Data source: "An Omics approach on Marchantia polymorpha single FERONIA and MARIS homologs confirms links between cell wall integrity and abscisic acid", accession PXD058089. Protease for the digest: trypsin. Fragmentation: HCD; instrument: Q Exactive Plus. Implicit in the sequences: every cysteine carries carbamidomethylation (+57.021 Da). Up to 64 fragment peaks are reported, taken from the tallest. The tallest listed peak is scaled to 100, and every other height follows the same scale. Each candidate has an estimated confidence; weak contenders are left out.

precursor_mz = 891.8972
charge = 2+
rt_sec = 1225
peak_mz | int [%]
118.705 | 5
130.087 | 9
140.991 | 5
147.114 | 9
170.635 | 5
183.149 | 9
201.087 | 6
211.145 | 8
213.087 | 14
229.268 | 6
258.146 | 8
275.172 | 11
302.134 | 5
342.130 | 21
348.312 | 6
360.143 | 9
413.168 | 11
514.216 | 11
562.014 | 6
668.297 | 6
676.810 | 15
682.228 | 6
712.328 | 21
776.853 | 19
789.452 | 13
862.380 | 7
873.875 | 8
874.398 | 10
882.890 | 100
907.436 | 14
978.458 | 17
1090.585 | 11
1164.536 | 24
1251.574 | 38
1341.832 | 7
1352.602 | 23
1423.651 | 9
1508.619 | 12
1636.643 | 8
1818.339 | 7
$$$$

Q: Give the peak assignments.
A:
147.11,y1
275.17,y2
907.44,y7
978.46,y8
1164.54,y10
1251.57,y11
1352.60,y12
676.81,y12++
1423.65,y13
712.33,y13++
776.85,y14++
360.14,b3
1508.62,b14
130.09,y1-NH3
258.15,y2-NH3
668.30,y12-NH3++
213.09,b2-H2O
342.13,b3-H2O
413.17,b4-H2O
514.22,b5-H2O
882.89,p-H2O++
201.09,internal EA
302.13,internal TEA

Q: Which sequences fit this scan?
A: ETEATSGEASMREEQK [confident]

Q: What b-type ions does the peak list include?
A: b3 and b14.

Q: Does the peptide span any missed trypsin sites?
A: Number missed: 1, directly after R12.

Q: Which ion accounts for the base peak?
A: At m/z 882.890: p-H2O++, corresponding to the whole peptide after loss of water.

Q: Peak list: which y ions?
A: y1, y2, y7, y8, y10, y11, y12, y13 and y14.